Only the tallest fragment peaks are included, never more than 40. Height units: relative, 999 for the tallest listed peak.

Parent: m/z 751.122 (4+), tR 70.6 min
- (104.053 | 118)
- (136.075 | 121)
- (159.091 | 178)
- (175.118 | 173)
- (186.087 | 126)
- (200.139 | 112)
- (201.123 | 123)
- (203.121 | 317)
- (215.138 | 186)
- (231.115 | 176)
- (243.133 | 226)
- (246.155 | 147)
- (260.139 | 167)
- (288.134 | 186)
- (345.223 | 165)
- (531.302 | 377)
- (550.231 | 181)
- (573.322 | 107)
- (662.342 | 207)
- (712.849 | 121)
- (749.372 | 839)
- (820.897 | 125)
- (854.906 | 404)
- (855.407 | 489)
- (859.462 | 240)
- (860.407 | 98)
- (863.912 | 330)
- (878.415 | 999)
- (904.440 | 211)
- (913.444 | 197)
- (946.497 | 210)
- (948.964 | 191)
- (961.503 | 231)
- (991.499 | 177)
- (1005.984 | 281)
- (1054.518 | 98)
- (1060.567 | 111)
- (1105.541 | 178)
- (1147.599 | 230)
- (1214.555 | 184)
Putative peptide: MVGFDPDKAGGHLVTGGSVANIESMWVAR, probability 99%
Modifications: none; Chemical formula: C131H205N37O40S2; Matched intensity: 82%; Source protein: Uncharacterized protein LOC116287357 (LOC116287357, A0A6P8H0D8); Residues: 166-194; Measured neutral mass: 3000.459 Da; Order not shown by the fragments: M1-V2, F4-D5, P6-V14, T15-S18
Peak labels: [(878.415, "y7"), (749.372, "y6"), (855.407, "b18-18^2+i"), (854.906, "b18-18^2"), (531.302, "y4"), (863.912, "b18^2"), (203.121, "a2"), (1005.984, "b21^2"), (243.133, "internal IE"), (904.440, "b19-18^2"), (662.342, "y5"), (913.444, "b19^2"), (948.964, "b20^2"), (215.138, "internal IE-28"), (288.134, "b3"), (550.231, "b5"), (159.091, "W immonium"), (1105.541, "y9"), (991.499, "y8"), (231.115, "b2"), (175.118, "y1"), (260.139, "a3"), (345.223, "y3"), (246.155, "y2"), (186.087, "internal AN"), (201.123, "internal VT"), (712.849, "b14^2"), (104.053, "M immonium"), (200.139, "internal KA"), (860.407, "y7-18")]

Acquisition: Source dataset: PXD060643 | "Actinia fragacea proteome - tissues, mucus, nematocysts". The sample is from Actinia fragacea. Experimental condition: material: nematocysts; extract: SDT buffer protein extract, trypsin digest. The digest was prepared with trypsin. Acquired on Q Exactive HF.